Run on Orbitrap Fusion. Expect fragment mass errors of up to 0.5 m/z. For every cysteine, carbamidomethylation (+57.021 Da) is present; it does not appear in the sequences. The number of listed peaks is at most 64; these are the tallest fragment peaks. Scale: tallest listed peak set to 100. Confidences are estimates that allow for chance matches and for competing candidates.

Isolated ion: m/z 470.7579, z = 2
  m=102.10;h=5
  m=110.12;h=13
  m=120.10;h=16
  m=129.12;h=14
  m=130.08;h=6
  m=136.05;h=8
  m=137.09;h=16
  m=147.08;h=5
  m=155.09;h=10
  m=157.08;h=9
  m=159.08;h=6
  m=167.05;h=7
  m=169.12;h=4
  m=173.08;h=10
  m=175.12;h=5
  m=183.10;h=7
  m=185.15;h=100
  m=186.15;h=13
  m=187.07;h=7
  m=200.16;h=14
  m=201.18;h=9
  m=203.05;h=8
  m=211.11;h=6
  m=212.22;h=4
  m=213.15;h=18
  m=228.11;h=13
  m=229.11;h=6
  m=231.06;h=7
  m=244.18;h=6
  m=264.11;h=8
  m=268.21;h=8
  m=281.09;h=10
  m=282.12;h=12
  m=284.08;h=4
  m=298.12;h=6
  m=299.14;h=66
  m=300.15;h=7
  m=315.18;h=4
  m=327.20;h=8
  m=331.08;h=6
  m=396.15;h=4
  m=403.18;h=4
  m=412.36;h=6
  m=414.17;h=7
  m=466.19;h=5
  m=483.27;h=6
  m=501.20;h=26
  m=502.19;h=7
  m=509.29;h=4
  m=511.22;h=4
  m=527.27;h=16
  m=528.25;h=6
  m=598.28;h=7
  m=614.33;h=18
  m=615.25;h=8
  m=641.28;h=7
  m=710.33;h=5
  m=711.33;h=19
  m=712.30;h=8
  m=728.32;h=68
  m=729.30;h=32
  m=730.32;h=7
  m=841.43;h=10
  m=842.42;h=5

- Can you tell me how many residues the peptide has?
  Its length is 8 residues.

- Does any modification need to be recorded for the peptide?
  Yes. Mods: a heavy SILAC label on R8.

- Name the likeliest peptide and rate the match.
  VINLSDNR[Label:13C(6)15N(4)] [high]

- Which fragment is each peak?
    185.15 y1+ or a2+
  728.32 y6+
  299.14 y2+
  729.30 y6+ 13C
  501.20 y4+
  711.33 y6-NH3+
  614.33 y5+
  213.15 b2+
  527.27 b5+
  282.12 y2-NH3+
  841.43 y7+
  281.09 y2-H2O+
  327.20 b3+
  712.30 y6-NH3+ 13C
  615.25 y5+ 13C
  502.19 y4+ 13C
  167.05 y1-H2O+
  414.17 y3+
  483.27 y4-H2O+
  528.25 b5+ 13C
  710.33 y6-H2O+
  842.42 y7+ 13C
  509.29 b5-H2O+
  396.15 y3-H2O+

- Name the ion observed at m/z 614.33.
  The annotation at m/z 614.33 is y5+, which stands for the last 5 residues (LSDNR), charge 1+.

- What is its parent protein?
  Erbin (ERBIN, Q96RT1), residues 372 to 379 (other genes whose proteins hold it: 1).